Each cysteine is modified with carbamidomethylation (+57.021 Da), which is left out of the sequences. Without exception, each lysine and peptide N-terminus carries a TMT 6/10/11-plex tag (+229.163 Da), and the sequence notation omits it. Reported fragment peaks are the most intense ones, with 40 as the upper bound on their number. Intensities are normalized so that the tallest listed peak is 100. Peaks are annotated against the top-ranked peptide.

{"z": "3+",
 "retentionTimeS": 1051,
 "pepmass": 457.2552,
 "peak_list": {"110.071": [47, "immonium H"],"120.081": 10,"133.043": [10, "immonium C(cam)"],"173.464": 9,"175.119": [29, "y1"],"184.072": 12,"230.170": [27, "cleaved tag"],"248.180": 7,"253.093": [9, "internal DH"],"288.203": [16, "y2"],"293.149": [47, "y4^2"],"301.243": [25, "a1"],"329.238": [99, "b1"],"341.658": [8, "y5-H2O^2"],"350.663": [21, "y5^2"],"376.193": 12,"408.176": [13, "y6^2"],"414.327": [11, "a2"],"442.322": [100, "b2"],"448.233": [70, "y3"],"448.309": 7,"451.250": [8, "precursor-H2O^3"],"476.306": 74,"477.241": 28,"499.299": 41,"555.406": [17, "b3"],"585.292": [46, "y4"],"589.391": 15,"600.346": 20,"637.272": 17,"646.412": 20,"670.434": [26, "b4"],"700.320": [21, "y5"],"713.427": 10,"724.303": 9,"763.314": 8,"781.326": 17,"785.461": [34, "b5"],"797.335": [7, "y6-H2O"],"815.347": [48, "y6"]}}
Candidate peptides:
1. VLIN(deam)DHCLR (almost certain, 99%)
Modified residues: deamidation on N4
Monoisotopic mass: 1368.7387 Da
Error: +3.7 ppm
Explained intensity: 70%
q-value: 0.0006
Order not shown by the fragments: none

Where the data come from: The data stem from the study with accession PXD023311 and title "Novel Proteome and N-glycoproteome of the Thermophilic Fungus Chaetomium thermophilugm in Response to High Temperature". Species sampled: Thermochaetoides thermophila. The sample: strain: CGMCC 3.17990; material: mycelium; medium: CCM medium; time: 3 days growth; temperature: 30, 50 and 55 °C mixed in one TMT set; fraction: 15. Proteins were cut into peptides with trypsin. Spectra from Q Exactive Plus, fragmentation method HCD.